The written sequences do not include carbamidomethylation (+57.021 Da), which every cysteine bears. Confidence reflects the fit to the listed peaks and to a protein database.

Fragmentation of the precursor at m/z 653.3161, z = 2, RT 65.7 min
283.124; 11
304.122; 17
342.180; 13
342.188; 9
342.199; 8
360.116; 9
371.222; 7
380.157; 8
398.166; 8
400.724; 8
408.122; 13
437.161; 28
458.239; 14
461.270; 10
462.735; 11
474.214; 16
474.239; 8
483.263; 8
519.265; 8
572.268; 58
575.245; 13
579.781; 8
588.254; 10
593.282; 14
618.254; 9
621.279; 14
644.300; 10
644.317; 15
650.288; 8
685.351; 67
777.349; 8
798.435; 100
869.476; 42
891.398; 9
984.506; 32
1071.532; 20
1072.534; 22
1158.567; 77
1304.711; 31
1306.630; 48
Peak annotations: 304.122 = b3-H2O, 342.199 = LLD internal, 437.161 = b4, 572.268 = y4, 579.781 = y10++, 621.279 = b6, 644.317 = p-H2O++, 685.351 = y5, 798.435 = y6, 869.476 = y7, 984.506 = y8, 1071.532 = y9, 1072.534 = y9 isotope, 1158.567 = y10
Proposed peptide: FSSDALLDFYK
P(correct): 99%
Close rivals: n/a
Mods: none | Formula: C62H88N12O19 | Calculated mass: 1304.6289 Da | Precursor error: -8.6 ppm | Share of listed intensity explained: 61% | Bond coverage: 7 of 10 | Observed mass: 1304.618 Da | Residues whose order the peaks leave open: D8-K11

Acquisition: Digest: trypsin.